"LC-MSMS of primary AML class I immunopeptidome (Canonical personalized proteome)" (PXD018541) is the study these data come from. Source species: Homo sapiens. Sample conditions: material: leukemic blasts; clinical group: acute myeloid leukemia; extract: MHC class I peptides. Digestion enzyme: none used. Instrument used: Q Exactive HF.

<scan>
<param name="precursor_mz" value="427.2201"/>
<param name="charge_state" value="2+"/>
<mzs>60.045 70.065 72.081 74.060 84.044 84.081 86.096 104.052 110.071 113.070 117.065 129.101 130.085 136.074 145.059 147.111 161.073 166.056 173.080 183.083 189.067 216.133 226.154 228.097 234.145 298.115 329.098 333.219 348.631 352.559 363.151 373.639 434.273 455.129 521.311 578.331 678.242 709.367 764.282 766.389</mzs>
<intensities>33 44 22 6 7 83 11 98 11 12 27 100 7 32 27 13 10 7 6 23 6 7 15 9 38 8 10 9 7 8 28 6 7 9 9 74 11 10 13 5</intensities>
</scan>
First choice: SGMGSTVSK
Assignment confidence: 99%
Other contenders: -
Formula: C33H60N10O14S; Calculated mass: 852.4011 Da; Share of listed intensity explained: 66%; Protein match: Replication protein A 70 kDa DNA-binding subunit (RPA1, P27694); Location: 149-157; Species: Homo sapiens; Neutral mass: 852.426 Da
Peak identities:
60.045,a_1
72.081,immonium V
74.060,immonium T
84.081,immonium K-NH3
104.052,immonium M
117.065,a_2
129.101,y_1-H2O
130.085,y_1-NH3
145.059,b_2
147.111,y_1
216.133,y_2-H2O
234.145,y_2
333.219,y_3
434.273,y_4
521.311,y_5
578.331,y_6
709.367,y_7
766.389,y_8